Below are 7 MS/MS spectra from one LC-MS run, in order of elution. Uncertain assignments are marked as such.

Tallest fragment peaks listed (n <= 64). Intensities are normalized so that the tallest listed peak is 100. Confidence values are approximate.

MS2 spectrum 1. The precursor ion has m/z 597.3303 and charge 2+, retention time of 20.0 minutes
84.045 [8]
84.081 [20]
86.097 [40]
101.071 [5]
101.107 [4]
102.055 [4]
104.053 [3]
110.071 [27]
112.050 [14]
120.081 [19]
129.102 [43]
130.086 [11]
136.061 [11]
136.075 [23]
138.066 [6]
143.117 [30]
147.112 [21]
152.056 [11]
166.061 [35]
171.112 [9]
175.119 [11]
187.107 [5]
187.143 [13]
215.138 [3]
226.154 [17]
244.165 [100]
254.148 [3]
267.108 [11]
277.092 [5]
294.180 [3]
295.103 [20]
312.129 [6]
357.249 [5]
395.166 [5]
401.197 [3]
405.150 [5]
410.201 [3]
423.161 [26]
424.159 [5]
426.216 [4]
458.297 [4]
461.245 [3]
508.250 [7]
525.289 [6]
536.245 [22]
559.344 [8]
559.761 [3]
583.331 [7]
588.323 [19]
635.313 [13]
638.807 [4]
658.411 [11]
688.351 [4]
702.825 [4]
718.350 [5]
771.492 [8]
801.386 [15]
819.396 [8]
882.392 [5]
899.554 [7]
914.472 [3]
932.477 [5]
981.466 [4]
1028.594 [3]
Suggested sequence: (fo)-HEQIVTTLPK, probability 90%
Elemental formula: C53H88N14O17
Calculated mass: 1192.6452 Da
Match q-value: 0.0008
Species: Caulobacter vibrioides
Matched peaks: Imm-E-H2O 84.045; Imm-K-NH3 84.081; Imm-L/I 86.097; Imm-Q 101.071; Imm-K 101.107; Imm-E 102.055; Imm-H 110.071; y1-H2O 129.102; y1-NH3 130.086; a1 138.066; y1 147.112; b1 166.061; internal TL-CO 187.143; internal TL 215.138; y2-H2O 226.154; y2 244.165; a2 267.108; b2-H2O 277.092; b2 295.103; y3 357.249; a3 395.166; b3-H2O 405.150; b7-H2O²⁺ 410.201; b3 423.161; y4 458.297; a4 508.250; b4 536.245; y5 559.344; prec-H2O²⁺ 588.323; b5 635.313; y6 658.411; b6-H2O 718.350; y7 771.492; b7-H2O 819.396; y8 899.554; b8-H2O 932.477; y9 1028.594

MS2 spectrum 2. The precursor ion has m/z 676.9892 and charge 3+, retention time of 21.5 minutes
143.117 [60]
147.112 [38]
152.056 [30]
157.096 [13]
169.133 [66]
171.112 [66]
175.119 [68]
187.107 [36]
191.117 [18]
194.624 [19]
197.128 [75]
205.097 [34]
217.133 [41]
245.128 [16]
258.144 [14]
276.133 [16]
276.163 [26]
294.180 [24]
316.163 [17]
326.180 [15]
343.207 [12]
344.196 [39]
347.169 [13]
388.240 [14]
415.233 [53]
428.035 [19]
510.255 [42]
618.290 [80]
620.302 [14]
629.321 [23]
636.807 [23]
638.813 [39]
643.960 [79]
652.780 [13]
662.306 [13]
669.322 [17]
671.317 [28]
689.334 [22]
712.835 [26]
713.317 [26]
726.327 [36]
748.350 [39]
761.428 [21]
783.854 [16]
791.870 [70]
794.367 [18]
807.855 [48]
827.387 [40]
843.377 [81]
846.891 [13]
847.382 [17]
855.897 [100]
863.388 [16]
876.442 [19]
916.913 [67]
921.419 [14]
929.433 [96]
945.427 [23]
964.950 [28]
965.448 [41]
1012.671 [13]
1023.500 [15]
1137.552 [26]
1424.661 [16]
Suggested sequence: VAFGASASAENFDSRELEK as its M+1 isotope, probability 90%
Elemental formula: C87H134N24O32
Calculated mass: 2026.9596 Da
Species: Caulobacter vibrioides
Matched peaks: a2 143.117; y1 147.112; b2 171.112; y2-H2O 258.144; internal AFG 276.133; internal AFGA 347.169; y11²⁺ 669.322; y12²⁺ 712.835; y13²⁺ 748.350; y14²⁺ 791.870; y15²⁺ 827.387; y16-H2O²⁺ 846.891; y16-NH3²⁺ 847.382; y16²⁺ 855.897; y7 876.442; y17²⁺ 929.433; y18²⁺ 964.950; y18²⁺ 13C 965.448; y8 1023.500; y9 1137.552; y12 1424.661

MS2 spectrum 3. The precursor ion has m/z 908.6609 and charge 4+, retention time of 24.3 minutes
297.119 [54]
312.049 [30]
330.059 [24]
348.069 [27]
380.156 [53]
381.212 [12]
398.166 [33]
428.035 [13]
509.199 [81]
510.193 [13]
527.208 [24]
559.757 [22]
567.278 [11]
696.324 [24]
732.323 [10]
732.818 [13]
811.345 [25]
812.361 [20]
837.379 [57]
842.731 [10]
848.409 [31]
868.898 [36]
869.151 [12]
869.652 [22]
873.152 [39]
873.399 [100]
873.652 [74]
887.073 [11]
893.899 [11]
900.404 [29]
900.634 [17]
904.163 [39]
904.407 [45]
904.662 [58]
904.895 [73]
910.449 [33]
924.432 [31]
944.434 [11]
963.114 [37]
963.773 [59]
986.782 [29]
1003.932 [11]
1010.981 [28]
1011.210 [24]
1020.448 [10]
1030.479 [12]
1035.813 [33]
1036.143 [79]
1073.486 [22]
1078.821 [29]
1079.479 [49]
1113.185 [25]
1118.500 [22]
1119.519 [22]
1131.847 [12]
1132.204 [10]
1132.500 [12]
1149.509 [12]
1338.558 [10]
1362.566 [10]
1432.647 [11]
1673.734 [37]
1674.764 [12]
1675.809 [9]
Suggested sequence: (fo)-NPGTEFAGGDDHRGYALTAPLTEDGHIDEGEYAK, probability 90%
Elemental formula: C156H227N43O58
Calculated mass: 3630.6135 Da
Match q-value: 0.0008
Species: Caulobacter vibrioides
Matched peaks: b3 297.119; b4-H2O 380.156; y3 381.212; b4 398.166; b5-H2O 509.199; b5-NH3 510.193; b5 527.208; y10²⁺ 559.757; y5 567.278; y6 696.324; y13²⁺ 732.323; y13²⁺ 13C 732.818; y7 811.345; y15²⁺ 837.379; y23³⁺ 848.409; y33⁴⁺ 873.152; y33⁴⁺ 13C 873.399; y33⁴⁺ 13C2 873.652; b17²⁺ 893.899; prec-H2O⁴⁺ 904.163; prec-NH3⁴⁺ 904.407; prec-NH3⁴⁺ 13C 904.662; y8 924.432; b18²⁺ 944.434; y27³⁺ 963.114; y28³⁺ 986.782; y29³⁺ 1035.813; y29³⁺ 13C 1036.143; y30³⁺ 1078.821; y10 1118.500; y12 1362.566; y15 1673.734

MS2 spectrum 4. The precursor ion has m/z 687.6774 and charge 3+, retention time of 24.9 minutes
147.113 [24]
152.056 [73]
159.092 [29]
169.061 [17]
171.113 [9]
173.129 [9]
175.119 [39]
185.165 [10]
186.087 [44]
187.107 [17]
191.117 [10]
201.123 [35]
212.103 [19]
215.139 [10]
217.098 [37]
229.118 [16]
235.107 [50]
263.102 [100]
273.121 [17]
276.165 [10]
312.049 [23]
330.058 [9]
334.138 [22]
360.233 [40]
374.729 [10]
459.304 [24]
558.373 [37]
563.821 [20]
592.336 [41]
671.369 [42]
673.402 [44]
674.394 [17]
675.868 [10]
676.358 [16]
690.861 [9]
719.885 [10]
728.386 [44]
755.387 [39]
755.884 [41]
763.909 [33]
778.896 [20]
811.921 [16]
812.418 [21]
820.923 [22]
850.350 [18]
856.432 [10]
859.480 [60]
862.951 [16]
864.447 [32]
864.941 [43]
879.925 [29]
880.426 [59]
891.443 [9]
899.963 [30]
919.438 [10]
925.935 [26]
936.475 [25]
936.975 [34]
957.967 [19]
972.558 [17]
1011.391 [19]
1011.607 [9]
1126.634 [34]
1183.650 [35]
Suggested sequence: FDASNANGTGPGLWDVVGRK, probability 99%
Elemental formula: C90H137N27O29
Calculated mass: 2060.0076 Da
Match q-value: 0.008
Species: Caulobacter vibrioides
Matched peaks: y1 147.113; Imm-W 159.092; internal GL 171.113; internal NA 186.087; internal GPG 212.103; a2 235.107; b2 263.102; internal ASN 273.121; b3 334.138; y3 360.233; y4 459.304; y5 558.373; y10²⁺ 563.821; y11²⁺ 592.336; y13²⁺ 671.369; y6 673.402; y14-NH3²⁺ 719.885; y14²⁺ 728.386; y15-NH3²⁺ 755.387; y15-NH3²⁺ 13C 755.884; y15²⁺ 763.909; y16-H2O²⁺ 811.921; y16-NH3²⁺ 812.418; y16²⁺ 820.923; y7 859.480; y17²⁺ 864.447; y17²⁺ 13C 864.941; y18-NH3²⁺ 891.443; y18²⁺ 899.963; b19²⁺ 957.967; y8 972.558; y10 1126.634; y11 1183.650

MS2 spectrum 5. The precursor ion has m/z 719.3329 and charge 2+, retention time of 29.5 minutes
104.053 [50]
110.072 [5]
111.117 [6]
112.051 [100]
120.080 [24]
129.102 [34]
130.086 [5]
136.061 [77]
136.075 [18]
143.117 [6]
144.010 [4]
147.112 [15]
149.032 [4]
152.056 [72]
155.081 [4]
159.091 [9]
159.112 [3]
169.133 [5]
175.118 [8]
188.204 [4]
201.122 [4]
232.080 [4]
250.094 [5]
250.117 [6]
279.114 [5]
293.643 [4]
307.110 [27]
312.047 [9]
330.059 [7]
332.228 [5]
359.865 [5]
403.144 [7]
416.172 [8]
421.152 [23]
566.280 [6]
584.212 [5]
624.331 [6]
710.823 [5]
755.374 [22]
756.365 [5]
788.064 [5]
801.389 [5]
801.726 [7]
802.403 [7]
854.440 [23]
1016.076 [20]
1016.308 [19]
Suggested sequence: (fo)-FMNYVMYEGKK, probability 80%
Matched peaks: Imm-M 104.053; Imm-F 120.080; y1-H2O 129.102; y1-NH3 130.086; Imm-Y 136.075; y1 147.112; a2 279.114; b2 307.110; y3 332.228; b3-H2O 403.144; b3 421.152; y9²⁺ 566.280; b4 584.212; y5 624.331; prec-NH3²⁺ 710.823; y6 755.374; y7 854.440

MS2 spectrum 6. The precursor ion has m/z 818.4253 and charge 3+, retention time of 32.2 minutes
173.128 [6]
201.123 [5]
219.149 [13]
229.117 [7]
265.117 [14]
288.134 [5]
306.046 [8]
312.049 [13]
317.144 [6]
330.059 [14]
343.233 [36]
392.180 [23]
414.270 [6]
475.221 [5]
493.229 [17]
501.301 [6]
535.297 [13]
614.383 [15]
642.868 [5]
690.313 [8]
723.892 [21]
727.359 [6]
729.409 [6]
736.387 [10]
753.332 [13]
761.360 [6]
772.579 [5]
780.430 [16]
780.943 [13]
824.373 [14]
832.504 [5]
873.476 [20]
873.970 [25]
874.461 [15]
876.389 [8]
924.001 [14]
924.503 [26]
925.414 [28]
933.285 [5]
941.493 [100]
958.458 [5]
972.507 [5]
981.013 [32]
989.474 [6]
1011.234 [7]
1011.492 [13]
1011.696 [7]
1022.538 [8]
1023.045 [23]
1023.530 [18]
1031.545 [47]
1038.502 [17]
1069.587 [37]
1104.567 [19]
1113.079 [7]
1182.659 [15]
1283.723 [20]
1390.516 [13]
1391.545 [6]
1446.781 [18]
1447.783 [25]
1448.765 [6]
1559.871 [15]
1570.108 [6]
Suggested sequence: (fo)-SLYTNTWLYTIKPDDISAPVK, probability 80%
Matched peaks: a2 201.123; b2 229.117; internal YT 265.117; internal TW 288.134; internal TNT 317.144; y3 343.233; b3 392.180; y4 414.270; b4-H2O 475.221; b4 493.229; y5 501.301; y10²⁺ 535.297; y6 614.383; b6-H2O 690.313; y13²⁺ 723.892; y7 729.409; y14²⁺ 780.430; y15²⁺ 873.476; y15²⁺ 13C 873.970; b7-H2O 876.389; y16²⁺ 924.001; y16²⁺ 13C 924.503; y9 941.493; y17-NH3²⁺ 972.507; y17²⁺ 981.013; b8-H2O 989.474; b17-H2O²⁺ 1011.492; y18-H2O²⁺ 1022.538; y18-NH3²⁺ 1023.045; y18²⁺ 1031.545; y10 1069.587; y19²⁺ 1113.079; y11 1182.659; y12 1283.723; y13 1446.781; y13 13C 1447.783; y14 1559.871

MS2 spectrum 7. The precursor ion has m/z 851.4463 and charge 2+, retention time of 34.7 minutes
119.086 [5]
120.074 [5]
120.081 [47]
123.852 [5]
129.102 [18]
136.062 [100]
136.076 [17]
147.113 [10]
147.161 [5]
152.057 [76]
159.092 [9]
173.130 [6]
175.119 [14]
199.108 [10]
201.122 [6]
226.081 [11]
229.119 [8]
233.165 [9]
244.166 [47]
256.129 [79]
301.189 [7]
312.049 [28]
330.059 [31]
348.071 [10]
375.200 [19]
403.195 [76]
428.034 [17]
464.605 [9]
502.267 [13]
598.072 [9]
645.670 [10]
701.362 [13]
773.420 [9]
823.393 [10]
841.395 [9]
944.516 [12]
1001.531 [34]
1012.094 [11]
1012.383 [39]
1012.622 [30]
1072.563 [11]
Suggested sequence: (fo)-LGGFVQAGPDFIDIPK, probability 90%
Elemental formula: C80H120N18O23
Calculated mass: 1700.8774 Da
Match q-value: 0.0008
Species: Caulobacter vibrioides
Matched peaks: Imm-F 120.081; y1-H2O 129.102; y1 147.113; b2 199.108; y2 244.166; b3 256.129; b4 403.195; b5 502.267; b7 701.362; y8 944.516; y9 1001.531; y10 1072.563

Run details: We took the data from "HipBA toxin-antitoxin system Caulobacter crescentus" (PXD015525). Taxon: Caulobacter vibrioides NA1000. Sample details: strain: NA1000; material: cells; genotype: wild type; time: exponential phase; medium: PYE; extract: SCX fraction, IMAC phosphopeptide enrichment. The protease here was trypsin. MS2 spectra: HCD, acquired on Q Exactive.